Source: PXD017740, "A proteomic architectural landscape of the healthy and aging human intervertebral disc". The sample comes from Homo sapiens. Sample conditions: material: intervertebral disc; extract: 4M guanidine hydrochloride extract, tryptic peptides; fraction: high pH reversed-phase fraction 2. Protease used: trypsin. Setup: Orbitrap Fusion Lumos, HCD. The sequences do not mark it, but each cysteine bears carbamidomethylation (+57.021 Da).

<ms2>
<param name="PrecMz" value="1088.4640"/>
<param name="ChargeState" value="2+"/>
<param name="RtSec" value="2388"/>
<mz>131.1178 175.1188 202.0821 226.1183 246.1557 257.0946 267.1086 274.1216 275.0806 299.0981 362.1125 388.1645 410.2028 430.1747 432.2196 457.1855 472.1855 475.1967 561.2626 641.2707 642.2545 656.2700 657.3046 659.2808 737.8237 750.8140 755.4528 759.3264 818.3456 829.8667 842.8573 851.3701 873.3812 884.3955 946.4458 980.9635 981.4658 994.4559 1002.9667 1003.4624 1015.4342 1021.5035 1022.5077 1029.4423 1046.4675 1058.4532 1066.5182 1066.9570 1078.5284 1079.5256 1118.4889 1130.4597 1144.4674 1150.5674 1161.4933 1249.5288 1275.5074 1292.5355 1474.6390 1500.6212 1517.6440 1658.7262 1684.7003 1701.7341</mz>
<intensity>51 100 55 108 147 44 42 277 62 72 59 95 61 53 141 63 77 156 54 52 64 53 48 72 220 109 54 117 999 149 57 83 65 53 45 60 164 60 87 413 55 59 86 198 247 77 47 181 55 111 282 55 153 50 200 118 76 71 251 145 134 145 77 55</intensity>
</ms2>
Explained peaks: no ion series assigned
Call: no peptide assigned
Precursor neutral mass: 2174.913 Da